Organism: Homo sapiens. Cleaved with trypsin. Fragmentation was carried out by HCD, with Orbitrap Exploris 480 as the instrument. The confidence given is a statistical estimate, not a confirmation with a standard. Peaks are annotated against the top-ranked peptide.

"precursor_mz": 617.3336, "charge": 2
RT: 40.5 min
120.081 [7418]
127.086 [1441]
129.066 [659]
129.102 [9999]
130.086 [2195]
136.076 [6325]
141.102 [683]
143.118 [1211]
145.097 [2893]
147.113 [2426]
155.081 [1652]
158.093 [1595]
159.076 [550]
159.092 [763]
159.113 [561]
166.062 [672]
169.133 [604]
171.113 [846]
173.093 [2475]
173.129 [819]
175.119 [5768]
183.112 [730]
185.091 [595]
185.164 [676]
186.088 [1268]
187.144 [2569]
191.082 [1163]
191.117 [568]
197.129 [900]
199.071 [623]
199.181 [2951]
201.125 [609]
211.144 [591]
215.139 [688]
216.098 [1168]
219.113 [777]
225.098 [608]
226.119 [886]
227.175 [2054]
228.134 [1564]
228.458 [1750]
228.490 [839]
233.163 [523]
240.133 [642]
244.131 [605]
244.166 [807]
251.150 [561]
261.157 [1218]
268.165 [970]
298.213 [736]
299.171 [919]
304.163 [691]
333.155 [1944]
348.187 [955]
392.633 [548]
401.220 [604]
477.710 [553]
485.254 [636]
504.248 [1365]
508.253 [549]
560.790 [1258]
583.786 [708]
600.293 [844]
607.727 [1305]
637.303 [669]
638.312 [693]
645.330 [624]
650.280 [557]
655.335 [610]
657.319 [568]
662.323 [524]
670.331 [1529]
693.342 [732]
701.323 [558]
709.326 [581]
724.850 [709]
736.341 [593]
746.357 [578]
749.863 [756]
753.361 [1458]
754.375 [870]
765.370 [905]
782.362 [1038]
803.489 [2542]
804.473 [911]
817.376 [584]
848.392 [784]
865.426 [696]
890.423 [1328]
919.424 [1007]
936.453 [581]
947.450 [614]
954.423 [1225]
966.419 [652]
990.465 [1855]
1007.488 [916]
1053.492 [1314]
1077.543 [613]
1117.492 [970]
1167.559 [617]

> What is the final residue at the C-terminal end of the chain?
Arginine, symbol R.

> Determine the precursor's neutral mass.
Subtract 1.00728 from the m/z and multiply the result by 2: 1232.653 Da.

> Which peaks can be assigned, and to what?
120.08 imm(F) | 175.12 y1 | 199.18 a2 | 227.18 b2 | 990.47 y8-17 | 158.09 y1-17 | 504.25 y8^2 | 560.79 y9^2 | 919.42 y7-17 | 1007.49 y8 | 848.39 y6-17 | 298.21 b3 | 865.43 y6 | 304.16 y2 | 936.45 y7 | 701.32 y5-17

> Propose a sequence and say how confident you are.
LLAAFEERER - very high
Probably co-isolated: ATLNAFLYHM[Oxidation]GQHSNK (3+), giving 147.11 y1 | 173.09 b2 | 261.16 y2 | 348.19 y3 | 670.33 y6 | 954.42 y8 | 1117.49 y9